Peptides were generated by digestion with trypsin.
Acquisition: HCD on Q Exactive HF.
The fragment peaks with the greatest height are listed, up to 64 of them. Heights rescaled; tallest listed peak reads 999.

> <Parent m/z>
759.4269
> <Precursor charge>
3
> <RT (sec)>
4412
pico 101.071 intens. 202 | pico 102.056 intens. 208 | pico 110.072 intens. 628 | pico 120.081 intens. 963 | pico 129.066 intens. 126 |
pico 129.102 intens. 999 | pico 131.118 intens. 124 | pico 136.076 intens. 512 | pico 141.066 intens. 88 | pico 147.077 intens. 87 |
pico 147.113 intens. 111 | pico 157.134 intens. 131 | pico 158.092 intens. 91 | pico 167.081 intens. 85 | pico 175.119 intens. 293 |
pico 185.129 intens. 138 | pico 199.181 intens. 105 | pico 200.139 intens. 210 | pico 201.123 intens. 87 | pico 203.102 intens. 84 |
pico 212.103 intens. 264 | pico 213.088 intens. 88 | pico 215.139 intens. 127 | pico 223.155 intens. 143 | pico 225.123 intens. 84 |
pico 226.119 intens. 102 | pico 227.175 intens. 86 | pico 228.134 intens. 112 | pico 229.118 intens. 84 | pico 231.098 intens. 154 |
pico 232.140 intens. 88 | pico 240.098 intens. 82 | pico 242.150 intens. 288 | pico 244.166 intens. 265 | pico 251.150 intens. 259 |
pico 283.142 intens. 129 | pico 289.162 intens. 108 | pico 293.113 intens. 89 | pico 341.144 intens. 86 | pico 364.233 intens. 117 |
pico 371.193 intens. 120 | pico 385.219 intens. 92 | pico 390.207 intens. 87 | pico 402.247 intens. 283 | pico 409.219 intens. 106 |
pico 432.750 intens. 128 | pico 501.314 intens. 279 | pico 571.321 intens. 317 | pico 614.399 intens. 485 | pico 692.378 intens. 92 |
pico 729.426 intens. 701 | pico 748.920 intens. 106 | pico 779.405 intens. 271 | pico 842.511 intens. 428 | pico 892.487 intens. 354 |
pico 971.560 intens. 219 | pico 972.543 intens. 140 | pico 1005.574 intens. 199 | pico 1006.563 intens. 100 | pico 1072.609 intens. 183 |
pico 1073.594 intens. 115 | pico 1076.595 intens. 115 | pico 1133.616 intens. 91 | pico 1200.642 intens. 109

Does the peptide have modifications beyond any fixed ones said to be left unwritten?
No reportable modification.

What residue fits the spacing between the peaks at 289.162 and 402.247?
The distance between the peaks is 113.085, which fits the residue mass of leucine or isoleucine (L/I), 113.084.

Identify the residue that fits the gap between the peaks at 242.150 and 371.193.
The gap amounts to 129.043; the matching residue is glutamate (E) at residue mass 129.043.

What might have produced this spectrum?
LQEISHAILAGATEIDIVINR (99%)

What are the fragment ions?
- 175.119: y1 +R
- 289.162: y2 +N
- 402.247: y3 +I
- 501.314: y4 +V
- 614.399: y5 +I
- 729.426: y6 +D
- 842.511: y7 +I
- 971.560: y8 +E
- 1072.609: y9 +T
- 242.150: b2 +LQ
- 371.193: b3 +E
- 779.405: b7
- 390.207: b7^2
- 892.487: b8 +I
- 1005.574: b9 +L
- 158.092: y1-17
- 385.219: y3-17
- 225.123: b2-17
- 129.066: int. AG
- 157.134: int. AI-28
- 185.129: int. AI
- 199.181: int. IL-28
- 200.139: int. IN-28
- 201.123: int. IS
- 203.102: int. TE-28
- 213.088: int. TE-18
- 227.175: int. IL
- 228.134: int. IN
- 229.118: int. ID
- 231.098: int. TE
- 409.219: int. ISHA
- 101.071: imm(Q)
- 102.056: imm(E)
- 110.072: imm(H)